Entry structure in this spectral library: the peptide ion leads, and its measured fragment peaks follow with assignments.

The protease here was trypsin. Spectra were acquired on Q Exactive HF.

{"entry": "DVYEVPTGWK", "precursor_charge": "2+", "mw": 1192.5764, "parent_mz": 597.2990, "peaks": [[84.0451,13,"imm. E-18"],[84.0815,15,"imm. K-17"],[86.0971,91],[87.0559,11],[88.0400,6,"a1"],[97.1880,5],[101.0715,12],[102.0555,11,"imm. E"],[110.0719,13],[120.0812,24],[127.0868,6],[129.1027,24,"y1-18"],[130.0867,8,"y1-17"],[131.0818,5,"int. TG-28"],[136.0760,86,"imm. Y"],[141.1028,4],[142.0865,6],[143.1181,20],[147.1131,17,"y1"],[157.1338,5],[159.0770,4,"int. TG"],[159.0922,8,"imm. W"],[167.0933,4],[169.0974,6],[169.1341,4,"int. VP-28"],[171.1130,12,"int. PT-28"],[173.1289,8],[175.1195,15],[183.1496,11],[187.1081,100,"a2"],[187.1442,36],[197.1288,6,"int. VP"],[199.1080,5,"int. PT"],[201.1237,9],[211.1442,6],[215.1031,23,"b2"],[215.1378,7],[231.0982,4],[247.1086,4],[256.1288,7,"int. PTG"],[265.1184,18,"int. YE-28"],[293.1136,32,"int. YE"],[338.1796,5],[338.6781,7],[378.1678,7,"b3"],[390.2130,10,"y3"],[392.1823,4,"int. VYE"],[414.2148,10],[442.2072,6,"int. PTGW"],[447.2317,6],[491.2646,5,"y4"],[518.2716,7],[570.3071,5,"y5-18"],[587.3547,5],[588.3149,59,"y5"],[657.3748,6],[671.3867,11],[687.3831,22,"y6"],[770.4550,5],[816.4273,16,"y7"],[926.5403,6],[979.4901,20,"y8"],[981.5408,4],[982.5557,5]]}
Estimated probability: 99%

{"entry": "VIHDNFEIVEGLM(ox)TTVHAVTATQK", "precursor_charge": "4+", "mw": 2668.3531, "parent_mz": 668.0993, "peaks": [[185.1654,20,"a2"],[187.0715,7,"int. EG"],[191.1186,9],[197.1287,7],[201.1241,18,"int. TV"],[213.1604,15,"b2"],[216.1346,14],[229.1187,14,"int. VE"],[240.1351,6],[242.1509,6],[244.1297,9],[253.0929,7,"int. HD"],[254.1502,6],[258.1443,15,"y2-17"],[275.1717,9,"y2"],[286.1400,13,"int. VEG"],[328.1880,8],[349.6856,15],[350.2218,12,"b3"],[359.0296,15],[376.2202,14,"y3"],[414.2079,7],[428.2022,9,"b7(2+)"],[428.2437,8,"y8(2+)"],[447.2564,8,"y4"],[465.2497,10,"b4"],[484.7476,6,"b8(2+)"],[548.3069,19,"y5"],[578.8203,12,"y11(2+)"],[579.2912,17,"b5"],[620.3380,6,"y12-64(2+)"],[643.2460,15],[647.3777,10,"y6"],[652.3378,21,"y12(2+)"],[698.3637,8,"a6"],[705.3919,12,"y14-64(2+)"],[708.8777,8,"y13(2+)"],[709.3842,9,"y13(2+) isotope"],[718.4150,18,"y7"],[719.4048,6],[726.3593,34,"b6"],[737.3926,36,"y14(2+)"],[746.4113,6],[756.3234,12],[760.9052,10],[761.4164,7],[769.9158,15,"y15-64(2+)"],[792.9099,19,"y15-18(2+)"],[801.9133,35,"y15(2+)"],[827.4081,11,"a7"],[838.3644,10,"b7-17"],[851.4466,15,"y16(2+)"],[855.3923,100,"b7"],[940.4888,10,"a8"],[954.5439,14,"y9"],[955.5338,6],[968.4862,60,"b8"],[991.5529,8],[992.5331,7],[1055.5800,11,"y10"],[1067.5563,10,"b9"],[1090.6195,7],[1121.5991,7],[1156.6282,12,"y11"]]}
Estimated probability: 99%